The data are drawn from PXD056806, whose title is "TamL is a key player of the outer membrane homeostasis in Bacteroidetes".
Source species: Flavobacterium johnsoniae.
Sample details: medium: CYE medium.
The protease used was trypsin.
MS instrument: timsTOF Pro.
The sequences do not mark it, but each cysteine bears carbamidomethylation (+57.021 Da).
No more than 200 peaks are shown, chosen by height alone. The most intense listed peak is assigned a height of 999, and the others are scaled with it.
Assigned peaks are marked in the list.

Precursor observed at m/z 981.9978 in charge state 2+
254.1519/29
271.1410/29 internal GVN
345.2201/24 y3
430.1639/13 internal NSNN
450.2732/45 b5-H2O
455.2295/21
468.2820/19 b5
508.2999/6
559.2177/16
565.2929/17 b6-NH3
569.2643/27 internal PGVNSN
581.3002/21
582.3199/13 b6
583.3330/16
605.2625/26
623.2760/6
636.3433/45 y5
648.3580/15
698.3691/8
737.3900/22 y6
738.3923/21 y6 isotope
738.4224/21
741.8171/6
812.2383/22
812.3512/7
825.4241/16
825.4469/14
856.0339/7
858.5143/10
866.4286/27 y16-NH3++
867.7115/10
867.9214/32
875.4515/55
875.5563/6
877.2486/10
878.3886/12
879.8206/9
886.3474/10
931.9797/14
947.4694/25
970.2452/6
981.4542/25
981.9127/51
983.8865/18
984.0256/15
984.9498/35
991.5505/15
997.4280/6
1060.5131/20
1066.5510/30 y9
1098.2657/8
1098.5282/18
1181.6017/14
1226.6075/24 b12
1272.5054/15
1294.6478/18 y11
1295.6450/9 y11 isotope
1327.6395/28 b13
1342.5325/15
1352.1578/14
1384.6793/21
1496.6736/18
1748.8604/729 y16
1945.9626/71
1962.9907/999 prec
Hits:
1. TLPGVNSNNELSTQYAVR	good, 90%
Modifications: none
Explained intensity: 72%
Bond coverage: 8 of 17
Observed mass: 1961.981 Da
Order taken from the database: T1-L2, P3-V5, E10-S12, Q14-Y15, A16-R18